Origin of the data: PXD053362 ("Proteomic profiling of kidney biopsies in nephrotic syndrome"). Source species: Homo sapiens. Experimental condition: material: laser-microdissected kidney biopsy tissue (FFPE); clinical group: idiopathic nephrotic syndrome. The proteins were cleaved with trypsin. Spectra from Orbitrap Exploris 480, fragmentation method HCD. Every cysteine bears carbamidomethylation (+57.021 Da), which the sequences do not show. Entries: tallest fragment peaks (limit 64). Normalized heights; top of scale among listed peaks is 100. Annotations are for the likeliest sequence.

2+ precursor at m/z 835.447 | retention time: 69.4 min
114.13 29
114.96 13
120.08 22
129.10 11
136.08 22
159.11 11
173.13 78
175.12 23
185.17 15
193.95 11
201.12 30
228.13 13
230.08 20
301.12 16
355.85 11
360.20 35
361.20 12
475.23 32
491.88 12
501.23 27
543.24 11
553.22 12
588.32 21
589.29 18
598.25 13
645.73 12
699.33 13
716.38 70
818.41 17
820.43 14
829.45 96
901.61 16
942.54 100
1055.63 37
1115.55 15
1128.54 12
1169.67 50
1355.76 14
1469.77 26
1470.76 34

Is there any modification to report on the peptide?
No modification to report.

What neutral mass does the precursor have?
The value is 1668.879 Da, the product of (m/z − 1.00728) and 2.

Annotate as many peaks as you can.
* 175.12 = y1 +R
* 360.20 = y3 +NA
* 475.23 = y4 +D
* 588.32 = y5 +I
* 716.38 = y6 +Q
* 829.45 = y7 +L
* 942.54 = y8 +L
* 1055.63 = y9 +I
* 1169.67 = y10 +N
* 1469.77 = y13 +DNA
* 201.12 = b2 +TV
* 501.23 = b5 +DNA
* 598.25 = b6-17
* 173.13 = a2
* 228.13 = internal NI
* 230.08 = internal DN
* 301.12 = internal DNA

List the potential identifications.
* TVDNANILLQIDNAR: 99%